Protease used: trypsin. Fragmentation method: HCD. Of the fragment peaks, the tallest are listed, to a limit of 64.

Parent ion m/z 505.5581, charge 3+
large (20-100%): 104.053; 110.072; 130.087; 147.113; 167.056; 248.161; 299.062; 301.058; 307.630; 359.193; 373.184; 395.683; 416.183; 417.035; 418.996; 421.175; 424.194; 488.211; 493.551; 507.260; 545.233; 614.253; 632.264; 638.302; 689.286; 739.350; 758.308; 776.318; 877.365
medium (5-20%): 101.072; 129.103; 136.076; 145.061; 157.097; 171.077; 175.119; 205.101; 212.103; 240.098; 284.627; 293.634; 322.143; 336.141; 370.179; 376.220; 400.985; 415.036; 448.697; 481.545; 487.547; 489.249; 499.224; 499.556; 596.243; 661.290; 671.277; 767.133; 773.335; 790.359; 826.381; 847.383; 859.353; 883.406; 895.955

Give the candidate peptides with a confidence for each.
RSEN[Deamidated]GSGSTMMQTK
Confidence in the match: confident, 99%
Alternative assignments: none in contention

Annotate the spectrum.
- 147.113: y1
- 248.161: y2
- 376.220: y3
- 507.260: y4
- 638.302: y5
- 739.350: y6
- 370.179: y6^2
- 826.381: y7
- 883.406: y8
- 373.184: b3
- 488.211: b4
- 545.233: b5
- 632.264: b6
- 689.286: b7
- 776.318: b8
- 877.365: b9
- 129.103: y1-18
- 130.087: y1-17
- 359.193: y3-17
- 489.249: y4-18
- 614.253: b6-18
- 307.630: b6-18^2
- 671.277: b7-18
- 336.141: b7-18^2
- 758.308: b8-18
- 859.353: b9-18
- 661.290: a7
- 499.556: precursor-18^3
- 145.061: int. GS
- 101.072: imm(Q)
- 104.053: imm(M)

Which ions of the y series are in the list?
y1, y2, y3, y4, y5, y6, y7 and y8.

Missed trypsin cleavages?
missed=1; after R1.

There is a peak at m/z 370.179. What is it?
At m/z 370.179 the ion is y6^2, which denotes the last 6 residues (TMMQTK), charge 2+.

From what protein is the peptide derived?
Smoothelin (SMTN, P53814), residues 694 to 707.